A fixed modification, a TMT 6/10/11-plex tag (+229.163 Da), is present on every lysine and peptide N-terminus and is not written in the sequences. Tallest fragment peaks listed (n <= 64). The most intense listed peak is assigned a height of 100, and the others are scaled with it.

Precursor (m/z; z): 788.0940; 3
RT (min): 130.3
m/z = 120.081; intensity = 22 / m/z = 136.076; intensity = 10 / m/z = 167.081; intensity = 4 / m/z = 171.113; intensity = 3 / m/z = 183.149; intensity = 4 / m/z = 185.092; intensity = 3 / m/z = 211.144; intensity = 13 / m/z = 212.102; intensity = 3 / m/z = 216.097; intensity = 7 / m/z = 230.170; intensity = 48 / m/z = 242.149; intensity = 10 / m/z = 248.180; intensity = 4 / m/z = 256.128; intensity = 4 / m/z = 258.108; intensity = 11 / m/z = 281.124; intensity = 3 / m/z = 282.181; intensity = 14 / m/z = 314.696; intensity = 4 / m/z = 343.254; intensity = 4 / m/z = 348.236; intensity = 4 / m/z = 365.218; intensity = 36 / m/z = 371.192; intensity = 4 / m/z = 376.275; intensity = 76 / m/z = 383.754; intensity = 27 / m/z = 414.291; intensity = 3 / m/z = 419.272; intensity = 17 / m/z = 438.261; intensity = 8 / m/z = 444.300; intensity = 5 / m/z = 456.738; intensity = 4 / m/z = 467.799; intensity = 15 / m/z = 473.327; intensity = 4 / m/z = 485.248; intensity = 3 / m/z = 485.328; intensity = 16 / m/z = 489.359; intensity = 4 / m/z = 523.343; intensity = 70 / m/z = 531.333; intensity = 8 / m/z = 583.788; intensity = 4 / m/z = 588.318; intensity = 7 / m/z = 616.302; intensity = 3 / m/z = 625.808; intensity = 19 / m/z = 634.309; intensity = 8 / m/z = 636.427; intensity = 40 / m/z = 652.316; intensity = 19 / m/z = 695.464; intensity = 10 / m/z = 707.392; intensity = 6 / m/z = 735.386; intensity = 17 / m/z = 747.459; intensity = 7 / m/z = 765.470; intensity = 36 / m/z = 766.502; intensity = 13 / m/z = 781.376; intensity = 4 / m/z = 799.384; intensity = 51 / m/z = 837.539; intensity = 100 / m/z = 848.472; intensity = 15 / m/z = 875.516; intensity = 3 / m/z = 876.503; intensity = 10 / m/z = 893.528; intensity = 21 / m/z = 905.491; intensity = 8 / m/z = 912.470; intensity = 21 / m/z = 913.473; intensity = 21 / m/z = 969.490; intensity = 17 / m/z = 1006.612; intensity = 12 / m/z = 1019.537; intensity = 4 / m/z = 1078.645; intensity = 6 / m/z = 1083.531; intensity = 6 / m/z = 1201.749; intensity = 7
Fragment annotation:
- Imm-F, 120.081
- internal IG, 171.113
- internal NT, 216.097
- intact tag, 230.170
- internal IQ, 242.149
- internal QE, 258.108
- internal IQE, 371.192
- y1, 376.275
- y5-H2O++, 438.261
- y2, 523.343
- b4-CH4SO, 588.318
- b4-H2O, 634.309
- y3, 636.427
- b4, 652.316
- b5-CH4SO, 735.386
- y4-H2O, 747.459
- y4, 765.470
- b5-H2O, 781.376
- b5, 799.384
- b6-CH4SO, 848.472
- y5-H2O, 875.516
- y5-NH3, 876.503
- y5, 893.528
- b7-CH4SO, 905.491
- b6, 912.470
- b6 isotope, 913.473
- b7, 969.490
- y6, 1006.612
- b8-CH4SO, 1019.537
- b8, 1083.531
Likeliest peptide: M(ox)SSTFIGNTTAIQELFK
Match confidence: confident, 99%
Elemental formula: C100[13C]8H174N22[15N]2O32S; Calculated mass: 2361.2656 Da; Mass error: -2.3 ppm; Share of listed intensity explained: 61%; Bond coverage: 11 of 16; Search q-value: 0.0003; From protein: Tubulin beta-3 chain (betaTub60D, P08841); Location: 369-385; Organism: Drosophila melanogaster; Precursor neutral mass: 2361.260 Da; Order taken from the database: M1-T4, T9-A11

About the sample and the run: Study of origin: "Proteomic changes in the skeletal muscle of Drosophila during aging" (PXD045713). The specimen is from Drosophila melanogaster. Experimental condition: run type: fraction series; strain: w1118; material: thorax (skeletal muscle), male; mixed conditions: age 1 week and 8 weeks; fraction: 10. The proteins underwent trypsin digestion. Instrument: Orbitrap Fusion; fragmentation: HCD.